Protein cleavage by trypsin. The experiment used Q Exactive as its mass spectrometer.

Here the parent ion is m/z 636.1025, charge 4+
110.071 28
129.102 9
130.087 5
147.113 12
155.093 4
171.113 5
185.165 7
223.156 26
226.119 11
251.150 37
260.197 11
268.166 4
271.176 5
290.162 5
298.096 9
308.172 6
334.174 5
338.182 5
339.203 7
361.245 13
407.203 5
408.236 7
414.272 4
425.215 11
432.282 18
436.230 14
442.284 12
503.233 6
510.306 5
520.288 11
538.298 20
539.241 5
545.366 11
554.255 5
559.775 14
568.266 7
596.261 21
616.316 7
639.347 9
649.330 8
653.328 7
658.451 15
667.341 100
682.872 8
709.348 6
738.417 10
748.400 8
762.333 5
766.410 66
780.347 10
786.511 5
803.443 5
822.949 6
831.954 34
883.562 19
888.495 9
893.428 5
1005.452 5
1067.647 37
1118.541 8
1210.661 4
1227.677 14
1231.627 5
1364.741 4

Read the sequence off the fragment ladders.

The neutral mass calculated from the precursor m/z 636.1025 and charge 4+ is 2540.381 Da.

y fragments, read from the C-terminus, starting with one water and one proton (19.018):
y1 147.113: +128.095 = K
y2 260.197: +113.084 = L/I
y3 361.245: +101.048 = T
y4 432.282: +71.037 = A
y5 545.366: +113.084 = L/I
y6 658.451: +113.085 = L/I
y7 786.511: +128.060 = Q
y8 883.562: +97.051 = P
y10 1067.647: +184.085 = a mass that would fit P + S
y11 1227.677: +160.030 = C(+57.02)
y12 1364.741: +137.064 = H
The whole peptide (MH+) lies 1176.65 above the last y ion, matching an unresolved gap

b ladder, starting at 1.007 for a proton, read from the N-terminus:
b2 251.150: +250.143 = a mass that would fit H + L/I
b3 338.182: +87.032 = S
b4 425.215: +87.033 = S
b5 538.298: +113.083 = L/I
b6 667.341: +129.043 = E
b7 766.410: +99.069 = V

Across the two ladders, b 766.410 to the complement of y 1364.741: 411.24 = an unresolved gap

Combined: [250.143 Da]SSLEV[411.24 Da]HC[Carbamidomethyl][184.085 Da]PQLLATLK. These steps give only the mass of each gap. L is written for L/I.

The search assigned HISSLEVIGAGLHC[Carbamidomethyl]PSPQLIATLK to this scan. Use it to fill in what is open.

250.143 Da is HI, whose residues add up to 250.143.
411.24 Da is IGAGL, whose residues add up to 411.248.
184.085 Da is PS, whose residues add up to 184.085.
Peptide mass: 2540.378 Da (calculated).

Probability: 99%
Explained peaks: y1 = 147.11, y2 = 260.20, y3 = 361.25, y4 = 432.28, y5 = 545.37, y6 = 658.45, y7 = 786.51, y8 = 883.56, y8^2+ = 442.28, y10 = 1067.65, y11 = 1227.68, y12 = 1364.74, y12^2+ = 682.87, y15^2+ = 803.44, y16^2+ = 831.95, y17^2+ = 888.50, b2 = 251.15, b3 = 338.18, b4 = 425.22, b5 = 538.30, b6 = 667.34, b6^2+ = 334.17, b7 = 766.41, y1-H2O = 129.10, y1-NH3 = 130.09, y4-H2O = 414.27, y11-NH3 = 1210.66, y16-H2O^2+ = 822.95, b4-H2O = 407.20, b5-H2O = 520.29, b6-H2O = 649.33, b7-H2O = 748.40, a2 = 223.16, a5 = 510.31, a6 = 639.35, a7 = 738.42, IG internal = 171.11, PQ internal = 226.12, HC[Carbamidomethyl] internal = 298.10, GLH internal = 308.17, PQL internal = 339.20, Imm-H = 110.07